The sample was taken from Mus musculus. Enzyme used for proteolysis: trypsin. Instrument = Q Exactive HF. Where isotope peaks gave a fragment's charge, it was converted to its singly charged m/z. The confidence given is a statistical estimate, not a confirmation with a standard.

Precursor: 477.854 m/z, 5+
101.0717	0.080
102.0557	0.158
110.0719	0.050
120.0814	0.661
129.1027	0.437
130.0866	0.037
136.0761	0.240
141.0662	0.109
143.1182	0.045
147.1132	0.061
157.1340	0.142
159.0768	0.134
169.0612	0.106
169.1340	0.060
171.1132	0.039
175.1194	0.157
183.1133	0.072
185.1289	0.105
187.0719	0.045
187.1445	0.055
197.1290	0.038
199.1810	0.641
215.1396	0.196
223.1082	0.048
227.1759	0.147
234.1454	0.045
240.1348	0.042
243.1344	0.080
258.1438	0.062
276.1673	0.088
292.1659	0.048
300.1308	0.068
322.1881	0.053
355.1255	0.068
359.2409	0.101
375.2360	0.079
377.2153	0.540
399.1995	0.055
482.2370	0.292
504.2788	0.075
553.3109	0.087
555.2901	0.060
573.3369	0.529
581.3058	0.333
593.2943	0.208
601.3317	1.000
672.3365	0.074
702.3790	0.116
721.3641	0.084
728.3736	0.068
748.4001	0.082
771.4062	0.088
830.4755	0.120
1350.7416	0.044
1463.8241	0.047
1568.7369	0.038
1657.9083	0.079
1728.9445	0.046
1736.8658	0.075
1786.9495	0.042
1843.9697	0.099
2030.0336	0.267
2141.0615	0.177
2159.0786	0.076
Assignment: LLEGEDAH(+57.02)LTQYKKEPVTTR [weak, 55%]; alternatively LLEGED(+57.02)AHLTQYKKEPVTTR [very weak, 10%]; alternatively LLEGE(+57.02)DAHLTQYKKEPVTTR [very weak, 10%]; alternatively LLE(+57.02)GEDAHLTQYKKEPVTTR [very weak, 10%]
The site of the modification is ambiguous.
Protein's organism: Homo sapiens
Interpreted peaks for the first candidate:
  101.0717 immonium Q
  102.0557 immonium E
  110.0719 immonium H
  136.0761 immonium Y
  175.1194 y1
  199.1810 a2
  227.1759 b2
  276.1673 y2
  377.2153 y3
  553.3109 y13^3+
  573.3369 y5
  702.3790 y6
  830.4755 y7
  1350.7416 y11
  1463.8241 y12
  1657.9083 y13
  1728.9445 y14
  1843.9697 y15
  2030.0336 y17
  2141.0615 y18-H2O
  2159.0786 y18